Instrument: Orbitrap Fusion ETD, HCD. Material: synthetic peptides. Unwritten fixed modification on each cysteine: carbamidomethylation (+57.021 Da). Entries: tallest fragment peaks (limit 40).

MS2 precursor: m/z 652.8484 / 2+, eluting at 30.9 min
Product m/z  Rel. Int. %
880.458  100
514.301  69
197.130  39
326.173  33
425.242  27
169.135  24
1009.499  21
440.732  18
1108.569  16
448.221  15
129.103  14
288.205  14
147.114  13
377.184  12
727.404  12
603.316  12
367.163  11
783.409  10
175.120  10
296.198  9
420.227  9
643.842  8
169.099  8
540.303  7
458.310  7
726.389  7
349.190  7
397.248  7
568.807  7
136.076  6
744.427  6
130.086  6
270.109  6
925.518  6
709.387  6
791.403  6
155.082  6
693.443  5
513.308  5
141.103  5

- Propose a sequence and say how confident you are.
  VPVEPGPDPELR, probability 99%

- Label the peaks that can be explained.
  155.082 (int(PG)); 169.135 (a2+); 175.120 (y1+); 197.130 (b2+); 270.109 (int(GPD)); 288.205 (y2+); 296.198 (b3+); 326.173 (int(PVE)); 367.163 (int(PGPD)); 397.248 (a4+); 425.242 (b4+); 440.732 (y8++); 514.301 (y4+); 603.316 (y11++); 643.842 (precursor-H2O++); 726.389 (y6+); 783.409 (y7+); 791.403 (b8+); 880.458 (y8+); 1009.499 (y9+); 1108.569 (y10+)